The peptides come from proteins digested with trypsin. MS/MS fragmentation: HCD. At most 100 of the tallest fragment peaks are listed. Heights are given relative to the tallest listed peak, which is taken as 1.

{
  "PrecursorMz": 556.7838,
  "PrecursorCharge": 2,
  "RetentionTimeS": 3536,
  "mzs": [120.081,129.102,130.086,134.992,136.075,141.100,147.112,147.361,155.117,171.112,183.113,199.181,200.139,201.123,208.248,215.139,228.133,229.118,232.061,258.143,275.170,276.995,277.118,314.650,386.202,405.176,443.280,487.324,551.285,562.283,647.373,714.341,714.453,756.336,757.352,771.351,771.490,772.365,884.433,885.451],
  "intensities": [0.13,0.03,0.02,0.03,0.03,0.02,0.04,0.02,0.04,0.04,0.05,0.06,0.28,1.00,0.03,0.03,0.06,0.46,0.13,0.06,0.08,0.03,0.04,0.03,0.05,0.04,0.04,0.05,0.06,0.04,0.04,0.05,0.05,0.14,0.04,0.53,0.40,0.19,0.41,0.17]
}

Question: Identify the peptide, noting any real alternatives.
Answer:
#1 N[Deamidated]IIGYFEQK	very strong

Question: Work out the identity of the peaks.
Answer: F immonium = 120.08, y1-H2O = 129.10, y1-NH3 = 130.09, Y immonium = 136.08, y1 = 147.11, internal IG = 171.11, a2 = 201.12, b2 = 229.12, y2-NH3 = 258.14, y2 = 275.17, internal FE = 277.12, y3-H2O = 386.20, internal FEQ = 405.18, y4 = 551.29, b5 = 562.28, y5 = 714.34

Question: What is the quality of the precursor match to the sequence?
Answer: theoretical_mz=556.7848; error=-1.7 ppm.

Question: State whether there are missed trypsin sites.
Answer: Zero missed sites.

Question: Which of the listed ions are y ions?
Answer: y1, y2, y4 and y5.